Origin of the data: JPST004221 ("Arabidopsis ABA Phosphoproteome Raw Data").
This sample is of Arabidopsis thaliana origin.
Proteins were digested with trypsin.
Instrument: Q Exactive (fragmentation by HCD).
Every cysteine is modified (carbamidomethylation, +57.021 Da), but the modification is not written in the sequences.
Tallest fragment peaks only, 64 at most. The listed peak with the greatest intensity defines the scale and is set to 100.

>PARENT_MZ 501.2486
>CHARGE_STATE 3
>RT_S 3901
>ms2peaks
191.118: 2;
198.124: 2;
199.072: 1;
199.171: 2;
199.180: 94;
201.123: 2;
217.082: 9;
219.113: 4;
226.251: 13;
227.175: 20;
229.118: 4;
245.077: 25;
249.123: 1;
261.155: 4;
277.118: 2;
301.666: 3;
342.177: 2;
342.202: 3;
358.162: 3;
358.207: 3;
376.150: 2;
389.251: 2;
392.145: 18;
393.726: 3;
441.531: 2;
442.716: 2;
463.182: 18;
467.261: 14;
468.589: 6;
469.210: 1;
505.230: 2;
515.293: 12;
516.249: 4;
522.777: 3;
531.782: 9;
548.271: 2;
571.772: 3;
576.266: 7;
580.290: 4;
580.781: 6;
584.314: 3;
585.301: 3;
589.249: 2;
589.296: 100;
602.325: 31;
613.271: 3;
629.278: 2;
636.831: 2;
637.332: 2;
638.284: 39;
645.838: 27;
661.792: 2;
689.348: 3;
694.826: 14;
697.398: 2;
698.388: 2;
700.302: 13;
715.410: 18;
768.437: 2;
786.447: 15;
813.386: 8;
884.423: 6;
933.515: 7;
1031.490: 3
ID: LIDEFALSGS(+79.97)KNK
Estimated confidence: 98%
PTMs: phosphorylation on S10 | Error: +1.0 ppm | Matched intensity: 89% | Backbone bonds with an ion: 10 of 12 | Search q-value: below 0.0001 | Neutral mass: 1500.724 Da | Order not shown by the fragments: G9-S10, N12-K13
Annotated peaks: 261.155 y2 | 389.251 y3 | 613.271 y5 | 700.302 y6 | 813.386 y7 | 884.423 y8 | 442.716 y8^2 | 1031.490 y9 | 516.249 y9^2 | 638.284 y11^2 | 694.826 y12^2 | 227.175 b2 | 342.202 b3 | 689.348 b6 | 515.293 y5-H3PO4 | 602.325 y6-H3PO4 | 301.666 y6-H3PO4^2 | 715.410 y7-H3PO4 | 358.207 y7-H3PO4^2 | 786.447 y8-H3PO4 | 393.726 y8-H3PO4^2 | 933.515 y9-H3PO4 | 467.261 y9-H3PO4^2 | 531.782 y10-H3PO4^2 | 589.296 y11-H3PO4^2 | 629.278 y11-H2O^2 | 645.838 y12-H3PO4^2 | 199.180 a2 | 468.589 prec-H3PO4^3 | 191.118 FA-CO internal | 201.123 LS internal | 217.082 DE-CO internal | 219.113 FA internal | 229.118 ID internal | 245.077 DE internal | 249.123 EF-CO internal | 277.118 EF internal | 358.162 IDE internal | 392.145 DEF internal | 463.182 DEFA internal | 505.230 IDEF internal